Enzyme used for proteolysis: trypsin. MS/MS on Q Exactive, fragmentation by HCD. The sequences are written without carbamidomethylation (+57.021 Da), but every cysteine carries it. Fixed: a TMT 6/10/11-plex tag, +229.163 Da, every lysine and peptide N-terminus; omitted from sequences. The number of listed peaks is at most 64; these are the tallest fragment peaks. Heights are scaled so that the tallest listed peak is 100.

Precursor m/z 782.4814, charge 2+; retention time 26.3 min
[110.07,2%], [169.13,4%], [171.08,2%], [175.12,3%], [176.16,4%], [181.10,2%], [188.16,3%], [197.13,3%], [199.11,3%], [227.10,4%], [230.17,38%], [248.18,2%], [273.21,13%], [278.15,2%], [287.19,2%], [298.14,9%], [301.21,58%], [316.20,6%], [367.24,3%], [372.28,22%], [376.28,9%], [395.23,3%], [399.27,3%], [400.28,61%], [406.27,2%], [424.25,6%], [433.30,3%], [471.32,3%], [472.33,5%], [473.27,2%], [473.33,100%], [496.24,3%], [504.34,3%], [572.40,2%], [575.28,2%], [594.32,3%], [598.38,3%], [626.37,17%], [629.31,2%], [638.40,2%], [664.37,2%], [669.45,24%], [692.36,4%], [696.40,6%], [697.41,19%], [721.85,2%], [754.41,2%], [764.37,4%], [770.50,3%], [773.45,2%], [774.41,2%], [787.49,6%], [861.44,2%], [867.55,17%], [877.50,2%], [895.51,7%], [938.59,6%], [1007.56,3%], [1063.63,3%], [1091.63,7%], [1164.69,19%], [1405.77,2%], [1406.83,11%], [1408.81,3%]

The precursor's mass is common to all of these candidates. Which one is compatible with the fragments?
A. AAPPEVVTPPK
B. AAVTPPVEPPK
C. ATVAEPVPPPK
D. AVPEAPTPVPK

Final answer: D, AVPEAPTPVPK. Matches among the b and y ions: 5 for A, 5 for B, 5 for C and 14 for D.

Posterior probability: 99%
Fragment matches: [(169.13, "int(VP-CO)"), (181.10, "int(PT-H2O)"), (197.13, "int(VP)"), (199.11, "int(PT)"), (227.10, "int(PE)"), (230.17, "intact tag"), (273.21, "a1"), (298.14, "int(PEA)"), (301.21, "b1"), (372.28, "a2"), (376.28, "y1"), (395.23, "int(PTPV)"), (400.28, "b2"), (473.33, "y2"), (496.24, "int(PEAPT)"), (572.40, "y3"), (598.38, "a4"), (626.37, "b4"), (669.45, "y4"), (697.41, "b5"), (770.50, "y5"), (867.55, "y6"), (877.50, "b7-H2O"), (895.51, "b7"), (938.59, "y7"), (1063.63, "a9"), (1091.63, "b9"), (1164.69, "y9")]